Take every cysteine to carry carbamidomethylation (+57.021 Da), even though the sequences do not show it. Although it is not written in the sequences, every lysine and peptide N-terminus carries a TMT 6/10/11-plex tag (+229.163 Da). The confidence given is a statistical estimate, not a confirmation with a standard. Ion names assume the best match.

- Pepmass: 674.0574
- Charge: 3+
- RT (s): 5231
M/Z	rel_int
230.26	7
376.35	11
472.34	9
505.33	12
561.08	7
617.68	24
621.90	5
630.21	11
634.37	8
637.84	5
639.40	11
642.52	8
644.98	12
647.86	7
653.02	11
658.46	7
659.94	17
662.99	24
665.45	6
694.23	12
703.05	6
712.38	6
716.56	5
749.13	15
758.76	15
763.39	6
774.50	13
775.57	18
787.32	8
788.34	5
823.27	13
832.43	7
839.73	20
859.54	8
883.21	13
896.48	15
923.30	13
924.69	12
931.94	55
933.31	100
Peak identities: 376.35: y1+, 505.33: y2+, 634.37: y3+, 763.39: y4+, 561.08: y5++, 617.68: y6++, 839.73: y9++, 472.34: b2+, 658.46: b3+, 787.32: b4+, 694.23: b7++, 758.76: b8++, 823.27: b9++, 788.34: b4+ isotope
Plausible peptides:
* LEWELKEEEK, 99%
Error: +0.3 ppm
Cleavages seen: 9 of 9
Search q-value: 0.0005
Protein: Pre-mRNA-splicing factor SYF2 (SYF2, O95926)
Position in protein: 75-84
Precursor neutral mass: 2019.150 Da
Stretches of unproven order: none

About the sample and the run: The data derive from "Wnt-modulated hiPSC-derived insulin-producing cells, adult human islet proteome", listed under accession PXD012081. Source species: Homo sapiens. Recorded for this sample: run type: fraction series; material: hiPSC-derived pancreatic endocrine cells and adult pancreatic islets (mixed in TMT pool); extract: basic pH reversed-phase peptide fraction. The digestion used trypsin. The mass spectrometer used was Orbitrap Fusion, with CID as the fragmentation method. The fragment scans are low resolution (about ±0.5 m/z).